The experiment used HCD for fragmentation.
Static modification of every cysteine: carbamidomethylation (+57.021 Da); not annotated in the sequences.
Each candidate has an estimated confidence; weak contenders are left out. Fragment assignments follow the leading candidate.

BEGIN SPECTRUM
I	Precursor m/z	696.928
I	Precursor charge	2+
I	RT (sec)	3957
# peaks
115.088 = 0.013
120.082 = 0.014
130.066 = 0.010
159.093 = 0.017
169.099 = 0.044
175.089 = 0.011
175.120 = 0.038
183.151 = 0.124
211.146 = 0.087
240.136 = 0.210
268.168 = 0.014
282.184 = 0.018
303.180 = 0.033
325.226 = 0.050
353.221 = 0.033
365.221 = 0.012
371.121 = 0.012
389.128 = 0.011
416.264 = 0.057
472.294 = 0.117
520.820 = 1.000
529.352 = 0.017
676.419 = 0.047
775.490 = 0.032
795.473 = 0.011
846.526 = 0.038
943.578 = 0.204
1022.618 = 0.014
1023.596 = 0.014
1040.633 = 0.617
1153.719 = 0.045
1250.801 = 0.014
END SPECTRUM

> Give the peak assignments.
y1 +R at 175.120; y4 +GLA at 416.264; y5 +L at 529.352; y6 +F at 676.419; y7 +V at 775.490; y8 +A at 846.526; y9 +P at 943.578; y9^2+ at 472.294; y10 +P at 1040.633; y10^2+ at 520.820; y11 +L at 1153.719; b3 +AAP at 240.136; b4 +L at 353.221; a2 at 115.088; a4 at 325.226; int(AP) at 169.099; int(PL-CO) at 183.151; int(PL) at 211.146; int(PAV) at 268.168; int(APL) at 282.184; int(PPAV) at 365.221; imm(F) at 120.082

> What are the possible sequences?
1. AAPLPPAVFLGLAR | 98%

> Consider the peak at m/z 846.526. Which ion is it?
The ion y8 gives the peak at m/z 846.526; it corresponds to the last 8 residues (AVFLGLAR), charge 1+.